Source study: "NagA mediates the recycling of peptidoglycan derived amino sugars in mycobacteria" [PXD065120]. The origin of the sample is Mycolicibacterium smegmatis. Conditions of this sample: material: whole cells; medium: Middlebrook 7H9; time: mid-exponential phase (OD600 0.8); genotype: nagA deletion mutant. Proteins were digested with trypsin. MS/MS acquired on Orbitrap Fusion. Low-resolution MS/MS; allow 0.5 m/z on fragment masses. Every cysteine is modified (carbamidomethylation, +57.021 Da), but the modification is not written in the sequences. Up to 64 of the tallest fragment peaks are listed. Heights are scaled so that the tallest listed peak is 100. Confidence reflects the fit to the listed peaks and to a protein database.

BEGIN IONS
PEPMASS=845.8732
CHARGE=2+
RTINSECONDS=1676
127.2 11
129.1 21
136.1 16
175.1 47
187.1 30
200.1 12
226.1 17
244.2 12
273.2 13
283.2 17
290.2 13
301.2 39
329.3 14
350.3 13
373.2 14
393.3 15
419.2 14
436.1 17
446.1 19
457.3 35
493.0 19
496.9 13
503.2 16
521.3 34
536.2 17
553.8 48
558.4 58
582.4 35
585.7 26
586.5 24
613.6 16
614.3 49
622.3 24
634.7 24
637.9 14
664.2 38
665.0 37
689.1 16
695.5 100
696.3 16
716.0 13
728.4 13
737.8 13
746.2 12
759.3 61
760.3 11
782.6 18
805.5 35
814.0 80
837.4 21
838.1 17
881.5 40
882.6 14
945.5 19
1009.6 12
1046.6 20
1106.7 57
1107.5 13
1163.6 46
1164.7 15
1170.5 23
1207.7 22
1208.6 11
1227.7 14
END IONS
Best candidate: GGGEYGPQWHTQAM[+15.9949]R
Conf.: firm, 99%
Alternative assignments: none in contention
Chemical formula: C72H103N23O23S
Monoisotopic mass: 1689.7318 Da
Intensity explained: 27%
Protein: Prolyl oligopeptidase family protein (MSMEG_0899, A0QQW4)
Protein's organism: Mycolicibacterium smegmatis
Observed mass: 1689.732 Da
Order not fixed by the main ion series: G1-E4, G6-Q8, A13-M14
Fragment assignments: 759.3 y6+, 614.3 y10++, 175.1 y1+, 301.2 b4+, 521.3 y4+, 622.3 y5+, 1170.5 b11+ or y9+, 446.1 b5-H2O+, 945.5 y7+, 283.2 b4-H2O+, 136.1 immonium Y, 503.2 b6-H2O+, 393.3 y3+, 1227.7 y10+, 728.4 b8-H2O+, 273.2 a4+, 746.2 b8+, 760.3 y6+ iso1